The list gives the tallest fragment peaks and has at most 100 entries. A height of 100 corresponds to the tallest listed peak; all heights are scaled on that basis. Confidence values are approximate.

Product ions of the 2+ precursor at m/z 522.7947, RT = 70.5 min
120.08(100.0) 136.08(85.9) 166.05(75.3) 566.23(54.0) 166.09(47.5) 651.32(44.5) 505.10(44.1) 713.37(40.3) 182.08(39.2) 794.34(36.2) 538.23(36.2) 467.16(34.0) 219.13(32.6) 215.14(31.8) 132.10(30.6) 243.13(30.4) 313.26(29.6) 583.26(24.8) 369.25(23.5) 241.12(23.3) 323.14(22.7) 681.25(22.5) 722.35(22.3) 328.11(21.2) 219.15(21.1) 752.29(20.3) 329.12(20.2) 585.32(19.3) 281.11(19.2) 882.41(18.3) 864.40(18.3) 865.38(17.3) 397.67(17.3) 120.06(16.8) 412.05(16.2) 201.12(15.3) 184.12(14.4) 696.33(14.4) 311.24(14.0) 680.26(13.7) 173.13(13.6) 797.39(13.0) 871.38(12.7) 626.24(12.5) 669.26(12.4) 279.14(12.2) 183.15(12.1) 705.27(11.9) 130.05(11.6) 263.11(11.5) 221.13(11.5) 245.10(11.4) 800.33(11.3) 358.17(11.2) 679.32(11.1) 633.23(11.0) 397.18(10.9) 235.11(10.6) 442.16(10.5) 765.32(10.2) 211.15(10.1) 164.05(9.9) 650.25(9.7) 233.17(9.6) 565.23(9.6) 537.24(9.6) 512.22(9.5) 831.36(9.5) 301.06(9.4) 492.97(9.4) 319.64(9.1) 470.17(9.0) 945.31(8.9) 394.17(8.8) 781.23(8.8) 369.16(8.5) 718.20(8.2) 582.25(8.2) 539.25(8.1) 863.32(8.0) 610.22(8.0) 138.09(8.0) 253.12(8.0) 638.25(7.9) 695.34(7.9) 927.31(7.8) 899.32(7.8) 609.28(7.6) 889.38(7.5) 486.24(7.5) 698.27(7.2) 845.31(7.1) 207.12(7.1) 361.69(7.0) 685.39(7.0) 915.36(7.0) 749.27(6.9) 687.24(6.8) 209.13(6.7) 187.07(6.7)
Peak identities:
* 132.10 = y1
* 219.13 = y2
* 245.10 = b2
* 486.24 = b5
* 585.32 = b6
* 713.37 = b8
* 201.12 = y2-H2O
* 695.34 = b8-H2O
Proposed peptide: M[+15.9949]PAGLVAGLSL [0.90]
Elemental formula: C46H81N11O14S
Error: +6.1 ppm
Backbone bonds with an ion: 6 of 10
From protein: Transmembrane protein 14A (TMEM14A, Q9Y6G1)
Residues: 78-88
Protein's organism: Homo sapiens
Measured neutral mass: 1043.575 Da

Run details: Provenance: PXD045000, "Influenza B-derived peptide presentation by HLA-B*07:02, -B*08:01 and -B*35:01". The specimen is from Homo sapiens. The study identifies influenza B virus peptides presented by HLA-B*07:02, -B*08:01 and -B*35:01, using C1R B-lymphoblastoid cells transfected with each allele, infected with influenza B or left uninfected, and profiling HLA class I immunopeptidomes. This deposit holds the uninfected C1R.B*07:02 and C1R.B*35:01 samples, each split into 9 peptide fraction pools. Cryomilled cell lysis, HLA-I immunoaffinity purification with W6/32, acid elution, RP-HPLC fractionation pooled into 9 pools, iRT peptides spiked; DDA LC-MS/MS on Q Exactive Plus. Sample conditions: strain: C1R.B*35:01; material: B-lymphoblastoid cells; genotype: transfected with HLA-B*35:01; treatment: uninfected; extract: HLA class I peptides immunopurified with W6/32 antibody; fraction: pool 5. Protease treatment was omitted before the peptides were measured.